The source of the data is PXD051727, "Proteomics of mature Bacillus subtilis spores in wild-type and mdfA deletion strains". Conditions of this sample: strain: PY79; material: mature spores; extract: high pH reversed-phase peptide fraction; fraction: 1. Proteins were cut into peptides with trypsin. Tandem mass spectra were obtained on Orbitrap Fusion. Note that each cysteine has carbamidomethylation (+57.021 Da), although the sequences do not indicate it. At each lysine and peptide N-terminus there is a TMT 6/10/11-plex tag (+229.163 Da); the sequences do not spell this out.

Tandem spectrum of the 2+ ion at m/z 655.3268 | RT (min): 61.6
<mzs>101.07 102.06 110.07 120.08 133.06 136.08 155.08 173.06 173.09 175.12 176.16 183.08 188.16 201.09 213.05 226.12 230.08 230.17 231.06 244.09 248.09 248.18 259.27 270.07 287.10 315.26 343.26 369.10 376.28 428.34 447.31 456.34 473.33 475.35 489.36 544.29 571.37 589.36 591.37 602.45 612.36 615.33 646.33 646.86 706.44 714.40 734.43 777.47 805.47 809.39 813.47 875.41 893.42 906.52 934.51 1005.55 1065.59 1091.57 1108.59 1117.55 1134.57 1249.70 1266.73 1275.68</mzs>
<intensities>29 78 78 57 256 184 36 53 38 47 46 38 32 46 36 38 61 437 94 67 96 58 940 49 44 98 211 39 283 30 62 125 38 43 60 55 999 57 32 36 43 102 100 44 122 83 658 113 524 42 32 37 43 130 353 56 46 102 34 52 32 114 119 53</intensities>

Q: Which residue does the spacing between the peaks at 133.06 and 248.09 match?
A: The gap is 115.03, which matches aspartate (D), residue mass 115.03.

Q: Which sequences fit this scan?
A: LLDYAEAGDN
Match probability: 0.99

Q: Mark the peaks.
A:
  102.06 imm E
  133.06 y(1)
  136.08 imm Y
  173.06 int(GD)
  173.09 int(AE-CO)
  183.08 int(AE-H2O)
  201.09 int(AE)
  230.08 y(2)-H2O
  230.17 intact tag
  231.06 y(2)-NH3
  244.09 int(AGD)
  248.09 y(2)
  287.10 y(3)-H2O
  315.26 a(1)
  343.26 b(1)
  428.34 a(2)
  456.34 b(2)
  571.37 b(3)
  646.33 parent-H2O^2
  706.44 a(4)
  734.43 b(4)
  777.47 a(5)
  805.47 b(5)
  906.52 a(6)
  934.51 b(6)
  1005.55 b(7)

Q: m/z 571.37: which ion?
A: The m/z 571.37 peak is b(3), meaning the first 3 residues (LLD), charge 1+.

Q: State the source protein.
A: Elongation factor Tu (tuf, P33166), residues 267 to 276.

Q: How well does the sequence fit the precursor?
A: The calculated m/z equals 655.3273; accordingly, the error equals -0.8 ppm.

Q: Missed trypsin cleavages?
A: There are none.